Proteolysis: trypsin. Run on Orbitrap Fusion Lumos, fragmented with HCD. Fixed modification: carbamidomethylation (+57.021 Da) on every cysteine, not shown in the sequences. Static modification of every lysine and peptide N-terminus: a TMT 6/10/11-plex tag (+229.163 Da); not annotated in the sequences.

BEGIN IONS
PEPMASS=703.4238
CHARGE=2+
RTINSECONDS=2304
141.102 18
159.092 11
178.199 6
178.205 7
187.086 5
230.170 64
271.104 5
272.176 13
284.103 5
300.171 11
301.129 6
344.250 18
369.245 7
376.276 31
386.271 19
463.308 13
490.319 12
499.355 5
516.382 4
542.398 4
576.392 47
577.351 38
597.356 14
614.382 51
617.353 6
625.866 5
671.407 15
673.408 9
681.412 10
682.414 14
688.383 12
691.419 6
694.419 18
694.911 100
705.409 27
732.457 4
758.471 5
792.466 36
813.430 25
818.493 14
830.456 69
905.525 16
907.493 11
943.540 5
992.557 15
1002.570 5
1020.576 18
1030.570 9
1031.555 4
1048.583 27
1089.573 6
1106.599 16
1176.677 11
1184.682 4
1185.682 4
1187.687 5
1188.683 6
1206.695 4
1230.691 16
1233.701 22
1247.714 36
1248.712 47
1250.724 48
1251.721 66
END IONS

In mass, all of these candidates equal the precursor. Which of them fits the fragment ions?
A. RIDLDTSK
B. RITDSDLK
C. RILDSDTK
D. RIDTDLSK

D

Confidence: 99%
Fragment ions: 230.17 -> cleaved tag | 376.28 -> y_1 | 386.27 -> b_1 | 463.31 -> y_2 | 499.36 -> b_2 | 576.39 -> y_3 | 597.36 -> b_3-NH3 | 614.38 -> b_3 | 673.41 -> y_4-H2O | 691.42 -> y_4 | 694.42 -> parent-H2O 2+ | 694.91 -> parent-NH3 2+ | 792.47 -> y_5 | 813.43 -> b_5-NH3 | 830.46 -> b_5 | 907.49 -> y_6 | 943.54 -> b_6 | 1002.57 -> y_7-H2O | 1020.58 -> y_7 | 1030.57 -> b_7